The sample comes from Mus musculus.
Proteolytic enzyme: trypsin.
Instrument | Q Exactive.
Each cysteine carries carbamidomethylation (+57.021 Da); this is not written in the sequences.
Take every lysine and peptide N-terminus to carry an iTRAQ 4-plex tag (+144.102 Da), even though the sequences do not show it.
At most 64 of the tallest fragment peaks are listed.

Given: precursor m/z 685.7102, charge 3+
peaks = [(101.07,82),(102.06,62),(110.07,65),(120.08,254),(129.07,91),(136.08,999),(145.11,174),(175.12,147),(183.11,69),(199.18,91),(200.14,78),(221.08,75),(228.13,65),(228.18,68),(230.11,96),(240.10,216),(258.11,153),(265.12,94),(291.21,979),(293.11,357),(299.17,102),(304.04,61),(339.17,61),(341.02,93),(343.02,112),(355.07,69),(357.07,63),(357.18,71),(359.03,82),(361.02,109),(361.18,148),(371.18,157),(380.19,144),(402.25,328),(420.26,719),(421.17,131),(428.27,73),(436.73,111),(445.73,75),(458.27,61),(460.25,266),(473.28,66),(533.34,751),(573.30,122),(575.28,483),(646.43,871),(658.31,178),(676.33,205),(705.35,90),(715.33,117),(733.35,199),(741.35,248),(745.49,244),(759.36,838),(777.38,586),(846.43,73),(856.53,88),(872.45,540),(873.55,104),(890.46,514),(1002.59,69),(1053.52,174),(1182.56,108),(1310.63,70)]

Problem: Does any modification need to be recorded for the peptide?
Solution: No.

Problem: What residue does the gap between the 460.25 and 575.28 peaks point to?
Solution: The peaks are 115.03 apart, matching aspartate (D) with residue mass 115.03.

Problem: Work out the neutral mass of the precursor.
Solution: 2054.109 Da, obtained as 3 × (m/z − 1.00728).

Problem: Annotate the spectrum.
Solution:
  291.21 y1 +K
  420.26 y2 +E
  533.34 y3 +L
  646.43 y4 +L
  745.49 y5 +V
  873.55 y6 +Q
  1002.59 y7 +E
  361.18 b2 +SE
  460.25 b3 +V
  575.28 b4 +D
  676.33 b5 +T
  777.38 b6 +T
  890.46 b7 +L
  1053.52 b8 +Y
  1182.56 b9 +E
  1310.63 b10 +Q
  402.25 y2-H2O
  856.53 y6-NH3
  428.27 y6-H2O++
  658.31 b5-H2O
  759.36 b6-H2O
  872.45 b7-H2O
  200.14 internal-QV-CO
  228.13 internal-QV
  230.11 internal-EQ-CO
  240.10 internal-EQ-H2O
  258.11 internal-EQ
  265.12 internal-YE-CO
  293.11 internal-YE
  339.17 internal-EQV-H2O
  357.18 internal-EQV
  421.17 internal-YEQ
  101.07 immonium Q
  102.06 immonium E
  136.08 immonium Y
  145.11 tag ion

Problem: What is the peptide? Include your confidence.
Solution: SEVDTTLYEQVLLEK
Est. probability: 99%

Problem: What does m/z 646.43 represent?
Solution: The m/z 646.43 peak is y4, meaning the last 4 residues (LLEK), charge 1+.